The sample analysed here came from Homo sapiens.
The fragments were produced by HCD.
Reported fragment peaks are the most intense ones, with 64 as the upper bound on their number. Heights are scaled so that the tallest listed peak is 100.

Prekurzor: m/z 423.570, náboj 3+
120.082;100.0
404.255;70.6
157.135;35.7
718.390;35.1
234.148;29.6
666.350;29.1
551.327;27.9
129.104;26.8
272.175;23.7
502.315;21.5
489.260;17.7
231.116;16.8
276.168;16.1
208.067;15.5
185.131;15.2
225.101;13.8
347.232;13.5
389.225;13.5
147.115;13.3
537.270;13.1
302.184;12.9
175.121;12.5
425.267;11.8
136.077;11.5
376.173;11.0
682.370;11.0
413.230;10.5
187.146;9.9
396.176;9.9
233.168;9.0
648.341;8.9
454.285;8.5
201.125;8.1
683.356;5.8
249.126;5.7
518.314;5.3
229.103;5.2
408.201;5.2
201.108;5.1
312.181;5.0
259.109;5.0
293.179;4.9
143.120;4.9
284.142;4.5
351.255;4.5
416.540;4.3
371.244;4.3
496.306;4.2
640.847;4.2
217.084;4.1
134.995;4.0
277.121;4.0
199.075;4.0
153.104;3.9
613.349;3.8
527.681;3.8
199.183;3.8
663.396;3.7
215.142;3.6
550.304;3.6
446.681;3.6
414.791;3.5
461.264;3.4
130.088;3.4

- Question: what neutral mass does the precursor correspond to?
  Applying (m/z − 1.00728) × 3 yields 1267.688 Da.

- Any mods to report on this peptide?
  Yes; oxidation on M3.

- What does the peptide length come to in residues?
  It contains 11 residues.

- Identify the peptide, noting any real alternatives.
  KIM[+15.9949]ITDFGLSK 99%

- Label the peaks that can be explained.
  147.115 is y1; 234.148 is y2; 347.232 is y3; 404.255 is y4; 551.327 is y5; 276.168 is y5 2+; 666.350 is y6; 389.225 is b3; 502.315 is b4; 302.184 is b5 2+; 718.390 is b6; 129.104 is y1-H2O; 130.088 is y1-NH3; 648.341 is y6-H2O; 293.179 is b5-H2O 2+; 187.146 is int IT-CO; 199.075 is int TD-H2O; 201.125 is int LS; 215.142 is int IT; 217.084 is int TD; 120.082 is imm(F)

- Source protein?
  Calcium/calmodulin-dependent protein kinase type 1G (CAMK1G, Q96NX5), residues 159 to 169.